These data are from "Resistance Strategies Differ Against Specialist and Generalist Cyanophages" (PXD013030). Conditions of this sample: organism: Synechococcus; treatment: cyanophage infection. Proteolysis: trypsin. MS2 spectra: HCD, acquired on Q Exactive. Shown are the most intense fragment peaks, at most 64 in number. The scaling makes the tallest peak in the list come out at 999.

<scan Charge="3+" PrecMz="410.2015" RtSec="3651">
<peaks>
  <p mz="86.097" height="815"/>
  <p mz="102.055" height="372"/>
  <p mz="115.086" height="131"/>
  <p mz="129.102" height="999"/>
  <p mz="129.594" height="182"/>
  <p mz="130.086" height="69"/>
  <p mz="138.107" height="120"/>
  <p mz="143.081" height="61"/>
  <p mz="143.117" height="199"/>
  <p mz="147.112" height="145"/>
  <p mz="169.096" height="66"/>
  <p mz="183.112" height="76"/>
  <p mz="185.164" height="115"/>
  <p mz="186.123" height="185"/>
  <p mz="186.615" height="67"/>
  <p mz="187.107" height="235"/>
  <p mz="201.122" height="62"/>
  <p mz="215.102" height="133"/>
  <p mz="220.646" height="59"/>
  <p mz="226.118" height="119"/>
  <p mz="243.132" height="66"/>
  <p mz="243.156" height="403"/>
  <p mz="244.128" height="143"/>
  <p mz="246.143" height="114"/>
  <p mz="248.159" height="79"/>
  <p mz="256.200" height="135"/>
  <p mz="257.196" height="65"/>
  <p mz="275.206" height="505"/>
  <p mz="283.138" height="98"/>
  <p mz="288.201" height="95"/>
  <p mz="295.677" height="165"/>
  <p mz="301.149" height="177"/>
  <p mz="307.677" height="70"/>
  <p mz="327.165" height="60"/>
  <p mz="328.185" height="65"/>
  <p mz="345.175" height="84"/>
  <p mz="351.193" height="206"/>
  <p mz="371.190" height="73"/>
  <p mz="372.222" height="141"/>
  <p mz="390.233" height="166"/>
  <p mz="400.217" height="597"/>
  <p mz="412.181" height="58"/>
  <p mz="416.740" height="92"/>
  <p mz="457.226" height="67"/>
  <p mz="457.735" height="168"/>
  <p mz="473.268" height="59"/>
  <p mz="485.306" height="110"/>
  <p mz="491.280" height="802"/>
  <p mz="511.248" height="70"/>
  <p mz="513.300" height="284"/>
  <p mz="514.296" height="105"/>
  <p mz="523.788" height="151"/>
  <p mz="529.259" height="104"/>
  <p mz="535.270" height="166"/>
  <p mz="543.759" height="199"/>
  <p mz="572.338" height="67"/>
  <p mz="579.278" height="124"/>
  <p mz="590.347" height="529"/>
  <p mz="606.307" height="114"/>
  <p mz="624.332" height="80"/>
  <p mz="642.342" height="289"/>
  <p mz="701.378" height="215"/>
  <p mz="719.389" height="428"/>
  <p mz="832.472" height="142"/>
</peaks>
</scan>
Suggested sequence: AAGDERDPEIR
Confidence: confident
Intensity explained: 22%
Bond coverage: 5 of 10
Neutral mass: 1227.583 Da
Order not fixed by the main ion series: G3-D4, E5-D7, P8-E9, I10-R11
Ions assigned: 86.097: L/I immonium, 400.217: y3-NH3, 102.055: E immonium, 543.759: y9 2+, 457.735: y7 2+, 115.086: a2, 579.278: y10 2+, 514.296: y4, 288.201: y2, 143.081: b2